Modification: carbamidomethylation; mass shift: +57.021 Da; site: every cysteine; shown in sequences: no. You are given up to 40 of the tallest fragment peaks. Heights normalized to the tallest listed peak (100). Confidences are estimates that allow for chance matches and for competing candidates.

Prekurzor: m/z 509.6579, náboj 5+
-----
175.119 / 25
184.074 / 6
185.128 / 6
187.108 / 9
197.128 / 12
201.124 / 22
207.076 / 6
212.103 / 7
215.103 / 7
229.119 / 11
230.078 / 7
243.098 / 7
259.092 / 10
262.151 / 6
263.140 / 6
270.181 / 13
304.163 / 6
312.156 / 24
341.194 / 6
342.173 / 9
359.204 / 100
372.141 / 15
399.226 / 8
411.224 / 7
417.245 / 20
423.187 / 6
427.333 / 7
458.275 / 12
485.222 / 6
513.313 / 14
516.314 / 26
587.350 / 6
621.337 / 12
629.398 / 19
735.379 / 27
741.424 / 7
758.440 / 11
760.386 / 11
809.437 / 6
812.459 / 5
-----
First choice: GLVEPVDVVDNADGTQTVNYVPSR (very likely)
Calculated monoisotopic mass: 2543.2504 Da
Error: +1.1 ppm
Intensity explained: 60%
Protein: Filamin-A (FLNA, P21333)
Position in protein: 1492-1515
Order not fixed by the main ion series: G1-V3, P5-V8, V9-V18
Fragment annotation: 359.20 (y3); 735.38 (y6); 175.12 (y1); 312.16 (int(PVD)); 201.12 (int(TV)); 270.18 (b3); 458.28 (y4); 197.13 (int(PV)); 621.34 (y5); 229.12 (int(VE)); 187.11 (int(VD-CO)); 399.23 (b4); 215.10 (int(VD)); 411.22 (int(PVDV)); 230.08 (int(DN)); 341.19 (y3-H2O); 263.14 (int(YV)); 809.44 (b8); 262.15 (y2)

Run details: Species of origin: Homo sapiens. Peptides were generated by digestion with trypsin. Fragmentation by HCD.